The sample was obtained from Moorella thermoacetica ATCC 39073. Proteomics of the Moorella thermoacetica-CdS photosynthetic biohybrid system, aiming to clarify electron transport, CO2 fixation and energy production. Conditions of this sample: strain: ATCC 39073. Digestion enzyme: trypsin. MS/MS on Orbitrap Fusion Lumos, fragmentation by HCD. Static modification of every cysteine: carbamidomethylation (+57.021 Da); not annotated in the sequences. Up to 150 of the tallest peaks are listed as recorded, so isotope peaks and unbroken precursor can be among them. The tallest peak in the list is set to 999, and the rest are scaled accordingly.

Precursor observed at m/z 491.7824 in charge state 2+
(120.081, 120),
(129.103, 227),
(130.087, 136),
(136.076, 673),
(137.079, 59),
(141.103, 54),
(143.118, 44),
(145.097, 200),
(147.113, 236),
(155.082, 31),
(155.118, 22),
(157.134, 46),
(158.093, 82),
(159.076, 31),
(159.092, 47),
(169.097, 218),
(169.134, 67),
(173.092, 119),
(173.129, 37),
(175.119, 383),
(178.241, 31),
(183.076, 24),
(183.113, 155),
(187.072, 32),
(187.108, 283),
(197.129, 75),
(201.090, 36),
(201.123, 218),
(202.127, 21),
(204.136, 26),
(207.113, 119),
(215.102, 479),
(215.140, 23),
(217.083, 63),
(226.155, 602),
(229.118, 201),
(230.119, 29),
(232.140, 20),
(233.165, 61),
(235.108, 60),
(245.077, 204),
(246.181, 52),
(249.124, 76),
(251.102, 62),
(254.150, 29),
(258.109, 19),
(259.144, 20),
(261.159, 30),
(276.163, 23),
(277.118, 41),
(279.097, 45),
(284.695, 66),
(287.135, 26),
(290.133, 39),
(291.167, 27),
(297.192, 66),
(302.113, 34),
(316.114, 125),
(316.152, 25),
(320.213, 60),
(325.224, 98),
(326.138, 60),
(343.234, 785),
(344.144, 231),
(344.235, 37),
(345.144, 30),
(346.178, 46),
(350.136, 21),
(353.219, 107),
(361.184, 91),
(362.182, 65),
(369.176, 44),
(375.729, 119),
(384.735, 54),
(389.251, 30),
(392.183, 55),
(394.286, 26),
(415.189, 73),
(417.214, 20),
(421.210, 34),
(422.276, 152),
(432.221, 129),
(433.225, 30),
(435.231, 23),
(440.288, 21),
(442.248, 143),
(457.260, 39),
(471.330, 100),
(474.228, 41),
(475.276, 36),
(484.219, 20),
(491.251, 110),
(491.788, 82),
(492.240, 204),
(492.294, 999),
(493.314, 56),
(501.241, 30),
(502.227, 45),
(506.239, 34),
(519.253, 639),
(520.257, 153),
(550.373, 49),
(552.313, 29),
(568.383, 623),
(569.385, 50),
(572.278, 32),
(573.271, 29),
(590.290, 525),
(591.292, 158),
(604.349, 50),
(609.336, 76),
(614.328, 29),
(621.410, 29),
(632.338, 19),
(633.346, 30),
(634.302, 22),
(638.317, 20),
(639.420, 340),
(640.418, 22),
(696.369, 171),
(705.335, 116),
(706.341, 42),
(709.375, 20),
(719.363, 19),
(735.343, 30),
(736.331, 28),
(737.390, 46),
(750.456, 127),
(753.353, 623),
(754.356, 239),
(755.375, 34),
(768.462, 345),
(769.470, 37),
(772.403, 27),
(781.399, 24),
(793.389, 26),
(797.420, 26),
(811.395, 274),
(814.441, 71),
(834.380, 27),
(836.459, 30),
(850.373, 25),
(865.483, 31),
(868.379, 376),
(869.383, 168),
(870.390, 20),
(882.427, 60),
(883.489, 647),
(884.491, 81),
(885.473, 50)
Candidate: VDEAPKPVK
Estimated confidence: 99%
Chemical formula: C44H75N11O14
Intensity explained: 34%
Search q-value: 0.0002
Specificity: one end was not made by the enzyme
Order not fixed by the main ion series: none
Peak labels:
mz,ion
147.113,y1
246.181,y2
343.234,y3
471.330,y4
568.383,y5
284.695,y5²⁺
639.420,y6
320.213,y6²⁺
768.462,y7
384.735,y7²⁺
883.489,y8
442.248,y8²⁺
215.102,b2
344.144,b3
737.390,b7
836.459,b8
129.103,y1-H2O
130.087,y1-NH3
325.224,y3-H2O
750.456,y7-H2O
375.729,y7-H2O²⁺
865.483,y8-H2O
326.138,b3-H2O
187.108,a2
316.152,a3
297.192,int. APK
316.114,int. DEA
422.276,int. PKPV
344.235,y3 isotope
345.144,b3 isotope
569.385,y5 isotope
640.418,y6 isotope
769.470,y7 isotope
884.491,y8 isotope